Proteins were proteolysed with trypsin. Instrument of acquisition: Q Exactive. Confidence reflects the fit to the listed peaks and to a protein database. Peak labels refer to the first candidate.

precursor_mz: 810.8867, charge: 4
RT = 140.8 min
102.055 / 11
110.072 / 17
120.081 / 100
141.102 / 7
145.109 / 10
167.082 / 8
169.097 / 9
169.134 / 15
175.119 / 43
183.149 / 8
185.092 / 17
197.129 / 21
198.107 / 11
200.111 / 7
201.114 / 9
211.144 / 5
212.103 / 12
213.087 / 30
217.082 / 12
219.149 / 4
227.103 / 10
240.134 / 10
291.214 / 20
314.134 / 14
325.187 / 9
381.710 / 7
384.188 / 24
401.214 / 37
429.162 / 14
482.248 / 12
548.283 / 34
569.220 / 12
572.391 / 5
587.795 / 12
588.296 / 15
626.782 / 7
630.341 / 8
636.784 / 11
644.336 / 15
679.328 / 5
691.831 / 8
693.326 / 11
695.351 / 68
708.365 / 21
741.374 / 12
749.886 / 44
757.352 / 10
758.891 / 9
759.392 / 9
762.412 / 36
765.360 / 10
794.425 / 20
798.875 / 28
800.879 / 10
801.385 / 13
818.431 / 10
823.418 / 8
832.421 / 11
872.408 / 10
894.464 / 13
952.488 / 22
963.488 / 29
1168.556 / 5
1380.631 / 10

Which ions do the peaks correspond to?
175.119 (y1 +R); 401.214 (y3 +PE); 548.283 (y4 +F); 695.351 (y5 +F); 794.425 (y6 +V); 952.488 (y8 +GT); 1168.556 (y10 +TD); 1380.631 (y12 +PD); 894.464 (b7); 636.784 (b10²⁺ +S[+79.9663]PN); 693.326 (b11²⁺ +L); 757.352 (b12²⁺ +Q); 384.188 (y3-NH3); 963.488 (b8-H3PO4); 482.248 (b8-H3PO4²⁺); 587.795 (b10-H3PO4²⁺); 644.336 (b11-H3PO4²⁺); 708.365 (b12-H3PO4²⁺); 758.891 (b13-H3PO4²⁺); 798.875 (b13-H2O²⁺); 832.421 (b14-H3PO4²⁺); 872.408 (b14-H2O²⁺); 167.082 (internal PS-H2O); 169.134 (internal VP-CO); 185.092 (internal PS); 197.129 (internal VP); 212.103 (internal PN); 213.087 (internal PD); 217.082 (internal DT); 227.103 (internal PE); 314.134 (internal PDT); 325.187 (internal PNL); 429.162 (internal PDTD); 102.055 (immonium E); 110.072 (immonium H); 120.081 (immonium F); 145.109 (tag ion); 588.296 (b10-H3PO4²⁺ iso1); 759.392 (b13-H3PO4²⁺ iso1)

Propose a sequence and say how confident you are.
[+144.1021]-RPSGSQHS[+79.9663]PNLQTFVPDTDGTVFFPER
Estimated confidence: 0.95
Close rivals: none in contention

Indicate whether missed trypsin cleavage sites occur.
No.

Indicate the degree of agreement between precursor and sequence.
From the calculated m/z, 810.8862, an error of +0.6 ppm follows.

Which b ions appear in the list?
b7, b10, b11 and b12.

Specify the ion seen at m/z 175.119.
m/z 175.119 is due to y1, that is, the last residue (R), charge 1+.